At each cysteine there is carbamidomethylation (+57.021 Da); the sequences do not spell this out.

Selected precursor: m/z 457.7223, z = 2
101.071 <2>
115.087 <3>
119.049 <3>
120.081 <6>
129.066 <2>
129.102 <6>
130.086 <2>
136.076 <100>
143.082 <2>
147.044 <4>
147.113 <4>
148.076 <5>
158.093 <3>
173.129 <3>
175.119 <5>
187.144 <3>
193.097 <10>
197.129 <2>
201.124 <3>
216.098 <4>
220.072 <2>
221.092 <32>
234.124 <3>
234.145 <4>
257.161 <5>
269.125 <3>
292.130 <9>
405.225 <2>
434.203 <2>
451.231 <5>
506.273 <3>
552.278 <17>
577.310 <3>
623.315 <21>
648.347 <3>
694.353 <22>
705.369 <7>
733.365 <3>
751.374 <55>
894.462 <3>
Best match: YGAATFT(fo)R, 85%; anything else, 15%
Mass error: +0.7 ppm
Bond coverage: 6 of 7
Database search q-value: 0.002
Order taken from the database: F6-T7
Peaks accounted for: 101.071 = internal GA-CO, 115.087 = internal AA-CO, 120.081 = imm(F), 129.066 = internal GA, 136.076 = imm(Y), 143.082 = internal AA, 158.093 = y1-NH3, 175.119 = y1, 193.097 = a2, 221.092 = b2, 292.130 = b3, 434.203 = y3-NH3, 451.231 = y3, 552.278 = y4, 623.315 = y5, 694.353 = y6, 733.365 = y7-H2O, 751.374 = y7

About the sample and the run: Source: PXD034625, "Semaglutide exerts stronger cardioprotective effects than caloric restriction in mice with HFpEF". The biological source of the sample is Mus musculus. Enzyme used for proteolysis: trypsin. How were the ions fragmented? By HCD.